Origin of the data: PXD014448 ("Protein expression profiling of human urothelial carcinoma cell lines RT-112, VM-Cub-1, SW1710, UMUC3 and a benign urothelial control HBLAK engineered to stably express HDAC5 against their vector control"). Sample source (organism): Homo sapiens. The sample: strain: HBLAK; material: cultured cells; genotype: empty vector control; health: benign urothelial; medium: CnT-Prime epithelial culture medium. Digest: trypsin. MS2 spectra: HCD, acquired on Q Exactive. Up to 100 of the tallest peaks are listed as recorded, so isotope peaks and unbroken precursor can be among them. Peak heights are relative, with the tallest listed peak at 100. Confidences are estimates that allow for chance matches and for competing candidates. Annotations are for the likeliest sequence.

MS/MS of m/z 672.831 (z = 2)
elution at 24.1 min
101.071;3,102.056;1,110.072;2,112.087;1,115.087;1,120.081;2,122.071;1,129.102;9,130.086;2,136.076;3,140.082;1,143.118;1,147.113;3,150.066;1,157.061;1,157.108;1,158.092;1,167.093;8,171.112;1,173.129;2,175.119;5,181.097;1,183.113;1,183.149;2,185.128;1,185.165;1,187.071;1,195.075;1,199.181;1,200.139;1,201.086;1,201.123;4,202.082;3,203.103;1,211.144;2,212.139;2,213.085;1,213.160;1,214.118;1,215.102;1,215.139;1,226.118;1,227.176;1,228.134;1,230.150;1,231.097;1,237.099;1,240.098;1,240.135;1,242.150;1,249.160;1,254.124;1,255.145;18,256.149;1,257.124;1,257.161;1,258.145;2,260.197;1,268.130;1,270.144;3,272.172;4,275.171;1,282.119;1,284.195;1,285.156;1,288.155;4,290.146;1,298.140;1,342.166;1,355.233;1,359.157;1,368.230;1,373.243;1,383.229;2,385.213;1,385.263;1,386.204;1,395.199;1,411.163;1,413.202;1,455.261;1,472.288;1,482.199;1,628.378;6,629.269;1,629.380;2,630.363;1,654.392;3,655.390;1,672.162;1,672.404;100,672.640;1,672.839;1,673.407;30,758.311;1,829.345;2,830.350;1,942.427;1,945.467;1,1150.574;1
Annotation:
  147.113 y1 +K
  275.171 y2 +Q
  1150.574 y10
  282.119 b2 +(+57.02)-HS
  411.163 b3 +E
  482.199 b4 +A
  629.269 b5 +F
  758.311 b6 +E
  829.345 b7 +A
  942.427 b8 +L
  129.102 y1-H2O
  130.086 y1-NH3
  257.161 y2-H2O
  258.145 y2-NH3
  386.204 y3-NH3
  167.093 a1
  254.124 a2
  101.071 Imm-Q
  102.056 Imm-E
  110.072 Imm-H
  120.081 Imm-F
  830.350 b7 isotope
Interpretation: (+57.02)-HSEAFEALQQK
Conf.: tentative
Other contenders: H(+57.02)SEAFEALQQK, doubtful
Precursor neutral mass: 1343.647 Da